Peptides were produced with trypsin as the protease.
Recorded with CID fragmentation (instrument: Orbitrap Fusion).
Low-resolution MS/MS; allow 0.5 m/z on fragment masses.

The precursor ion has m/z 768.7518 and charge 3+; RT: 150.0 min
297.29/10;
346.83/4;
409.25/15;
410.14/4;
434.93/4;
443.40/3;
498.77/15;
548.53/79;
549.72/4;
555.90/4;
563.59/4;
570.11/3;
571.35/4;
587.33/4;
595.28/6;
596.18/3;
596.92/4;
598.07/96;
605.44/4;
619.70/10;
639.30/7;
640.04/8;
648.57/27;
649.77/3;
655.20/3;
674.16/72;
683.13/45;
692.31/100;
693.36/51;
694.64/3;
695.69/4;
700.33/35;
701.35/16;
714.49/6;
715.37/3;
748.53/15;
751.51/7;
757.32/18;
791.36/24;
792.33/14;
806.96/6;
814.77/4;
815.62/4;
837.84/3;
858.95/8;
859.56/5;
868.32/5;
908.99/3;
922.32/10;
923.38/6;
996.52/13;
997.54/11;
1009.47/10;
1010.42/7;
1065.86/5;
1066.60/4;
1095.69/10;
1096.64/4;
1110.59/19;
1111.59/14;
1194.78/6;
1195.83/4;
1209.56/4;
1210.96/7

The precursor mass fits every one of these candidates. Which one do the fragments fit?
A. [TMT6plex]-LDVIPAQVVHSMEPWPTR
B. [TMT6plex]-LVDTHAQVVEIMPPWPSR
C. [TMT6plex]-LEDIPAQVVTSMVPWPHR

The answer is C. Compare the matched b and y ions: 2 for A, 2 for B and 20 for C.

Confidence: confident, 99%
Fragment ions: 409.25 [y3] | 595.28 [y4] | 692.31 [y5] | 791.36 [y6] | 922.32 [y7] | 1009.47 [y8] | 1110.59 [y9] | 555.90 [y9^2+] | 1209.56 [y10] | 605.44 [y10^2+] | 859.56 [y15^2+] | 587.33 [b3] | 700.33 [b4] | 996.52 [b7] | 498.77 [b7^2+] | 1095.69 [b8] | 548.53 [b8^2+] | 1194.78 [b9] | 598.07 [b9^2+] | 648.57 [b10^2+] | 757.32 [b12^2+] | 806.96 [b13^2+] | 639.30 [b10-H2O^2+] | 683.13 [b11-H2O^2+] | 748.53 [b12-H2O^2+] | 410.14 [y3 isotope] | 596.18 [y4 isotope] | 693.36 [y5 isotope] | 701.35 [b4 isotope] | 792.33 [y6 isotope] | 923.38 [y7 isotope] | 1010.42 [y8 isotope] | 1096.64 [b8 isotope] | 1111.59 [y9 isotope] | 1195.83 [b9 isotope]